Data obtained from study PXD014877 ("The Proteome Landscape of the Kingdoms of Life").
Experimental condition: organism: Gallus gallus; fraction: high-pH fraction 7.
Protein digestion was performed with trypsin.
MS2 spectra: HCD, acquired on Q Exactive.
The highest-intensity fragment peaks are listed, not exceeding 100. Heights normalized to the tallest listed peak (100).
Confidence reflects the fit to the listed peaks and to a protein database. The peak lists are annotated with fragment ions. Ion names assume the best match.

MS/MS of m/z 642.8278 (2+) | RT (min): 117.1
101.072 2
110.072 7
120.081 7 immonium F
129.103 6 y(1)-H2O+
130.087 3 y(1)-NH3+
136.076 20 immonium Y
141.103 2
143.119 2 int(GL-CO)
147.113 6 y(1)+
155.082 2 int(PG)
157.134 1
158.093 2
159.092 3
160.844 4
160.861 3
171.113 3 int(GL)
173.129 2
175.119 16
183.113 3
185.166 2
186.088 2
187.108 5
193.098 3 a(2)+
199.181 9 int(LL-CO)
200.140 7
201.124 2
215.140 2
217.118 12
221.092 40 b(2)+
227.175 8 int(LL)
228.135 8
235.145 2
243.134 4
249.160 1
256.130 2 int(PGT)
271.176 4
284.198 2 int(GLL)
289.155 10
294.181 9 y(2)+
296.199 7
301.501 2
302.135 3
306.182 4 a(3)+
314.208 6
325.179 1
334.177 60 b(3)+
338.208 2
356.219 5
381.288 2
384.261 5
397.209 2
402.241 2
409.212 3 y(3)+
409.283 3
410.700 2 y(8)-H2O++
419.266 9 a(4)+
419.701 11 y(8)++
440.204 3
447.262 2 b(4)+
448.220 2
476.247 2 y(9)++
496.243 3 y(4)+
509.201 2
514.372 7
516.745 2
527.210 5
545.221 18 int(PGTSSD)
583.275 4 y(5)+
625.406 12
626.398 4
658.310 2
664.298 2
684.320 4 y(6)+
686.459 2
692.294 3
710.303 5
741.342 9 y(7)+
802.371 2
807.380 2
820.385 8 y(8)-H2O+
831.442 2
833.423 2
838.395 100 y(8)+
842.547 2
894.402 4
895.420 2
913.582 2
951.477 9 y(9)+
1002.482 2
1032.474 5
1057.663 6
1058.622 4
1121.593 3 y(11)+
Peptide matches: {"YGLLPGTSSDFK": 0.99}
Formula: C59H89N13O19 | Monoisotopic mass: 1283.6398 Da | Mass error: +1.0 ppm | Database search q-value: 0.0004 | Protein match: Zinc finger and BTB domain containing 10 (ZBTB10, A0A8V0XP80) | Taxon: Gallus gallus | Observed mass: 1283.641 Da